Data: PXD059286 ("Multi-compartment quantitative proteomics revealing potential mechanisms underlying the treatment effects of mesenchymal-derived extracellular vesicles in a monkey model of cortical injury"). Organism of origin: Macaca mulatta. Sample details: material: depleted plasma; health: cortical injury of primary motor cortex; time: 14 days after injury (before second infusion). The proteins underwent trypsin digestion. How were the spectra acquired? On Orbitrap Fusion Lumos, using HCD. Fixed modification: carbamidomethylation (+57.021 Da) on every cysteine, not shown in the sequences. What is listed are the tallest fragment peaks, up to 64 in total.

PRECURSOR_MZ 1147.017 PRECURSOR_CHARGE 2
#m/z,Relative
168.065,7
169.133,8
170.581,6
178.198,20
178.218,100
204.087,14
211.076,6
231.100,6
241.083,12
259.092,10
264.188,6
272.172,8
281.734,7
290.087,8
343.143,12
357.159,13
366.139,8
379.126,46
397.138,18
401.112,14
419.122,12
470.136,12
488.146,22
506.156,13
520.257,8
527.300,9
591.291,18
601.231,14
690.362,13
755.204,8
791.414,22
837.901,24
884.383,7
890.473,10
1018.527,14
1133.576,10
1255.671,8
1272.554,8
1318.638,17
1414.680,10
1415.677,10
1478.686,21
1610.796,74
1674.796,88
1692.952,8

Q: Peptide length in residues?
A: It has 20 residues.

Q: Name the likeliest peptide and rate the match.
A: EECSIPVCGQDQVTVAM(ox)TPR
Reliability: confident

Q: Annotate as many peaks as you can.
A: [(272.172, "y2"), (520.257, "y4"), (591.291, "y5"), (690.362, "y6"), (791.414, "y7"), (890.473, "y8"), (1018.527, "y9"), (1133.576, "y10"), (1318.638, "y12"), (1478.686, "y13"), (1674.796, "y15"), (837.901, "y15(2+)"), (259.092, "b2"), (419.122, "b3"), (506.156, "b4"), (1414.680, "y13-CH4SO"), (1610.796, "y15-CH4SO"), (241.083, "b2-H2O"), (401.112, "b3-H2O"), (488.146, "b4-H2O"), (601.231, "b5-H2O"), (231.100, "a2"), (357.159, "internal PVC"), (1415.677, "y13-CH4SO iso1")]